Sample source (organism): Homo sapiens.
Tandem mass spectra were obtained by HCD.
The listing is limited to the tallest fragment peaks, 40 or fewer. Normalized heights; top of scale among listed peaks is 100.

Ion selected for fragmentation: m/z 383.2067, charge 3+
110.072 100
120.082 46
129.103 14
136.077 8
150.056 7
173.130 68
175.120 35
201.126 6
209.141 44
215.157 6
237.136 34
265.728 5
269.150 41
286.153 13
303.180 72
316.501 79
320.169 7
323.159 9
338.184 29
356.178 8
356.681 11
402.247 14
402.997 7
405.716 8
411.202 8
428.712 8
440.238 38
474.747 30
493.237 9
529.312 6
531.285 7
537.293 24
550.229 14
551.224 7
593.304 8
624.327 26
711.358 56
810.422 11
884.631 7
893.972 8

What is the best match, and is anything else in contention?
SLHVSSPHQR (99%)

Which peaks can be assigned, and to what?
175.120 = y1 +R, 303.180 = y2 +Q, 440.238 = y3 +H, 537.293 = y4 +P, 269.150 = y4^2, 624.327 = y5 +S, 711.358 = y6 +S, 356.178 = y6^2, 810.422 = y7 +V, 405.716 = y7^2, 316.501 = y8^3 +H, 201.126 = b2 +SL, 338.184 = b3 +H, 286.153 = y2-NH3, 320.169 = b3-H2O, 593.304 = b6-H2O, 173.130 = a2, 209.141 = internal HV-CO, 237.136 = internal HV, 411.202 = internal HVSS, 110.072 = imm H